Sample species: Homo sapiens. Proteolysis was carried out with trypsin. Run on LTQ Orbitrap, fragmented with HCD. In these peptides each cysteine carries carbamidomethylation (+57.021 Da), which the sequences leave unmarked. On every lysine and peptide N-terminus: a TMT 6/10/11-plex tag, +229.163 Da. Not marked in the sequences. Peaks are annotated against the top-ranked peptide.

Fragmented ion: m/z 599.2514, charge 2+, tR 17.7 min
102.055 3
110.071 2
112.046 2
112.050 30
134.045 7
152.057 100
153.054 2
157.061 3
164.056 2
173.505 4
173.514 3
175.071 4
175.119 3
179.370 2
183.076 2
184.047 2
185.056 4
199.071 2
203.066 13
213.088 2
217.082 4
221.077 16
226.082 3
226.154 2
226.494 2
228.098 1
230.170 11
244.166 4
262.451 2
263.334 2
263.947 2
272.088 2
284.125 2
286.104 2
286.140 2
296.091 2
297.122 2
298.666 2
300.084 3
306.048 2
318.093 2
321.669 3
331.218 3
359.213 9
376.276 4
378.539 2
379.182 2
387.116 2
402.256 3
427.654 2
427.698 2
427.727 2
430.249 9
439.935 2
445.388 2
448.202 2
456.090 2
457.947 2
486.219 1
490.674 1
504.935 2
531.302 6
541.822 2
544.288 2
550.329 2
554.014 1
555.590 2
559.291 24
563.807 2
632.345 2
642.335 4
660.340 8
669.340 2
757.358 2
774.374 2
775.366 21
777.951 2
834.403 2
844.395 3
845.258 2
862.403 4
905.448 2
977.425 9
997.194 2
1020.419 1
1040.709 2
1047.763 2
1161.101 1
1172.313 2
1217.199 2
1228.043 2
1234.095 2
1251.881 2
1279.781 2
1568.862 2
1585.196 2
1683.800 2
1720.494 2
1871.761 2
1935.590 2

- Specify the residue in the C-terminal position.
  Aspartate, D.

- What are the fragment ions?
  134.045: y1, 221.077: y2, 359.213: b1, 430.249: b2, 559.291: b3, 660.340: b4, 775.366: b5, 862.403: b6, 977.425: b7, 203.066: y2-18, 318.093: y3-18, 642.335: b4-18, 757.358: b5-18, 844.395: b6-18, 331.218: a1, 402.256: a2, 531.302: a3, 632.345: a4, 834.403: a6, 102.055: immonium E, 230.170: intact tag

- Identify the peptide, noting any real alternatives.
  EAETDSDSD, probability 99%